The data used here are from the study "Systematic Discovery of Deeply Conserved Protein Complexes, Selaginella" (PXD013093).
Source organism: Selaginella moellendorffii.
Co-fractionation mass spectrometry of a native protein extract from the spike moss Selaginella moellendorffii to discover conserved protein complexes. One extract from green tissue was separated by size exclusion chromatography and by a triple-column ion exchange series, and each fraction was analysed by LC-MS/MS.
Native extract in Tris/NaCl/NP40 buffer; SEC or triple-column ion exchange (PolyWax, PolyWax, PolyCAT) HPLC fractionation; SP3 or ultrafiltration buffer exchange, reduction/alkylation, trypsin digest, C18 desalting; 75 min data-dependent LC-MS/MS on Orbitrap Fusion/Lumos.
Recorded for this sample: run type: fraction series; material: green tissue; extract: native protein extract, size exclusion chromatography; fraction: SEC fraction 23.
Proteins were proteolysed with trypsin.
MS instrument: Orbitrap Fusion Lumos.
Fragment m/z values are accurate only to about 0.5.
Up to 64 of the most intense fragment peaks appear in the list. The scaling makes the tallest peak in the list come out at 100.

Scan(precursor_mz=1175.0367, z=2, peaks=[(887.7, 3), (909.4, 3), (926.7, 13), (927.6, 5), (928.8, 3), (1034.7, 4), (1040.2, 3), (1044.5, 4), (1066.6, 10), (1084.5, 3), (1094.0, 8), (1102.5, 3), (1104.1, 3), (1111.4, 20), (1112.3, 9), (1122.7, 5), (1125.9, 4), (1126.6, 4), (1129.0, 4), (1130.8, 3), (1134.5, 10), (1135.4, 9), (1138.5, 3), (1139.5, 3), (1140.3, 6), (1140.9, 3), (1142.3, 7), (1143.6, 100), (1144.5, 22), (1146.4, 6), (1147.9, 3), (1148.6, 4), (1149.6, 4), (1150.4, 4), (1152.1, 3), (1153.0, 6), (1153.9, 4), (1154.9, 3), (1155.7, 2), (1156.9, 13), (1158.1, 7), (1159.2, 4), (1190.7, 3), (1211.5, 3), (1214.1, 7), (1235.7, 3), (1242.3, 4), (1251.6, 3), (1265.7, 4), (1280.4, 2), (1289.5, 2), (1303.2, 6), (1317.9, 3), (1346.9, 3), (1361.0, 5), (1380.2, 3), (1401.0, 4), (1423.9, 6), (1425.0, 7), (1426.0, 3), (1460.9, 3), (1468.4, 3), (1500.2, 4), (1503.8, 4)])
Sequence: AM(ox)PNIFM(ox)FRPADGNETAGSYK - toss-up, 60%
Measured neutral mass: 2348.059 Da
Fragment matches:
909.4: y9-NH3+
926.7: y9+
927.6: y9+ iso1